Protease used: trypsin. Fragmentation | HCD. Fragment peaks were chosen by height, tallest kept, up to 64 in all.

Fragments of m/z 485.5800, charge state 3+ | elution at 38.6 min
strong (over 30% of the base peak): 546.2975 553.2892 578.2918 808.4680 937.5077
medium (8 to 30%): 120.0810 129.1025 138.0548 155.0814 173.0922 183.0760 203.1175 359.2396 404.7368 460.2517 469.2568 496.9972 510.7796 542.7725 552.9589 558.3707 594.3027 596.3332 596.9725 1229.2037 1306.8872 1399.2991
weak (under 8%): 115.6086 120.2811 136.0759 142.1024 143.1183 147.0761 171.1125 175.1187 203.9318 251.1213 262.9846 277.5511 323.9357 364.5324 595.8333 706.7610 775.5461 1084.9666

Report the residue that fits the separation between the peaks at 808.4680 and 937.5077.
The gap equals 129.0397 and corresponds to glutamate (E), which has a residue mass of 129.0426.

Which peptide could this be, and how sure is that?
EAVAM[+15.9949]ESYAKALR (99%)

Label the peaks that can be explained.
175.12: y1+
359.24: y3+
558.37: y5+
808.47: y7+
404.74: y7++
937.51: y8+
469.26: y8++
542.77: y9++
578.29: y10++
460.25: y8-H2O++
510.78: y9-CH4SO++
546.30: y10-CH4SO++
183.08: b2-H2O+
173.09: a2+
143.12: internal-AV-CO
171.11: internal-AV
136.08: immonium Y

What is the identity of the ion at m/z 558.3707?
It is y5+ at m/z 558.3707: the last 5 residues (AKALR), charge 1+.

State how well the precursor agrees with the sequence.
The computed m/z is 485.5818; the error is therefore -3.7 ppm.

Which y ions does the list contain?
y1, y3, y5, y7, y8, y9 and y10.

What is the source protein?
T-complex protein 1 subunit beta (CCT2, P78371), residues 432 to 444.